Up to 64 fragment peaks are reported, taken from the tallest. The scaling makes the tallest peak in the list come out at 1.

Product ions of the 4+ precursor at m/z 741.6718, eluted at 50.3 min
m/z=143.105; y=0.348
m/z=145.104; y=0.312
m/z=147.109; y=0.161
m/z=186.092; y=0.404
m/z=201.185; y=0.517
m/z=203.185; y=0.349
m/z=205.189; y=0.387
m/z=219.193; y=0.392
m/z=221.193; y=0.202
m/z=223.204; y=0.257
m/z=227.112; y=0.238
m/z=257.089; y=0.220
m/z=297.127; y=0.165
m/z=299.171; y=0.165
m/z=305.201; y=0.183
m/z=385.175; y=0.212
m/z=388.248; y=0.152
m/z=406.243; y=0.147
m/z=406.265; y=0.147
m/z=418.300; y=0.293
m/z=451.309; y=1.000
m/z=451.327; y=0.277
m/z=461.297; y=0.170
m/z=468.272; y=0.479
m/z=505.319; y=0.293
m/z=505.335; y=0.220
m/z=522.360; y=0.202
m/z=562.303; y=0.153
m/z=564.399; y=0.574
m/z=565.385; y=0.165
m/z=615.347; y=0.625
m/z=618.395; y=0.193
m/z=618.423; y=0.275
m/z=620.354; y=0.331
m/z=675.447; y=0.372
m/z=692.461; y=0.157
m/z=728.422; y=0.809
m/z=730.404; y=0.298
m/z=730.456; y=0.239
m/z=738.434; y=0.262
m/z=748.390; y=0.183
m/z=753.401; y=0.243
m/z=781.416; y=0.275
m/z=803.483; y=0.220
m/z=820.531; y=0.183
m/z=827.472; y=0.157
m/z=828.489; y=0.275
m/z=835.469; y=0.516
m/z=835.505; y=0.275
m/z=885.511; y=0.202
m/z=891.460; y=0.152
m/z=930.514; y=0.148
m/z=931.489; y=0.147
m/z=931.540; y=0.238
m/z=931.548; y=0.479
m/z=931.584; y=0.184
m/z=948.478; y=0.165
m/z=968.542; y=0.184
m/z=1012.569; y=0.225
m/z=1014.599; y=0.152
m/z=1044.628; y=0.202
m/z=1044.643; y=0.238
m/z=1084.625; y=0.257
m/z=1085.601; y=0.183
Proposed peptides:
* (+304.21)-TVLGQQILGQLDSSSLALPSEAK(+304.21) - secure
Modifications: an iTRAQ 8-plex tag on the N-terminus and an iTRAQ 8-plex tag on K23
Molecular formula: C116[13C]14H223N33[15N]2O42
Error: -7.4 ppm
Explained intensity: 19%
Cleavages seen: 11 of 22
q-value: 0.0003
Organism: Felis catus
Precursor neutral mass: 2962.658 Da
Residues the ladder does not order: L8-L18, S20-E21
Assignments:
m/z 406.265: b1
m/z 451.327: y1
m/z 505.335: b2
m/z 522.360: y2
m/z 618.423: b3
m/z 675.447: b4
m/z 738.434: y4
m/z 803.483: b5
m/z 835.469: y5
m/z 931.540: y6-17
m/z 931.548: b6
m/z 1044.643: b7

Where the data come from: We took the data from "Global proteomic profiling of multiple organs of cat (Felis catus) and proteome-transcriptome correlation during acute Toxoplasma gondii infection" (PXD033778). This one is from Felis catus. Recorded for this sample: time: 7 days post-infection. The digestion used trypsin. The spectra were recorded on TripleTOF 5600.